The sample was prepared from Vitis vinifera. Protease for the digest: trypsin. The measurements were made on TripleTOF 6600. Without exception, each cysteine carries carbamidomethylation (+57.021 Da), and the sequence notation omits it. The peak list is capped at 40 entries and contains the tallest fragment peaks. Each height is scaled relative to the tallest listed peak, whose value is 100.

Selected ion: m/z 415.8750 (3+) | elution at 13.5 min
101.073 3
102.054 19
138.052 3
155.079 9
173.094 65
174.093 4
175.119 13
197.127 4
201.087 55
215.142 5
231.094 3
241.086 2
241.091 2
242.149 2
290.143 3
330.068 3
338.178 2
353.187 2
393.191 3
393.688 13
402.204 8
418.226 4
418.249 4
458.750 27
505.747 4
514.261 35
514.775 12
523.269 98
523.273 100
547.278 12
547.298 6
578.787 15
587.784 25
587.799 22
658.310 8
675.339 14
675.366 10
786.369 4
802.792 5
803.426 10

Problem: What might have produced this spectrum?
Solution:
- AEELQQEKDR (0.99)

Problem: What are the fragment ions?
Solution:
m/z 101.073: imm Q
m/z 102.054: imm E
m/z 173.094: a(2)
m/z 175.119: y(1)
m/z 201.087: b(2)
m/z 242.149: int LQ
m/z 290.143: y(2)
m/z 338.178: y(5)²⁺
m/z 393.191: y(6)-H2O²⁺
m/z 393.688: y(6)-NH3²⁺
m/z 402.204: y(6)²⁺
m/z 418.249: y(3)
m/z 458.750: y(7)²⁺
m/z 514.261: y(8)-H2O²⁺
m/z 523.269: y(8)²⁺
m/z 547.278: y(4)
m/z 578.787: y(9)-H2O²⁺
m/z 587.784: y(9)²⁺
m/z 658.310: y(5)-NH3
m/z 675.339: y(5)
m/z 786.369: y(6)-NH3
m/z 803.426: y(6)

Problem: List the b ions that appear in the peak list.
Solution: b2.

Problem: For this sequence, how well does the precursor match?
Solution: Calc. m/z 415.8738, error +2.8 ppm.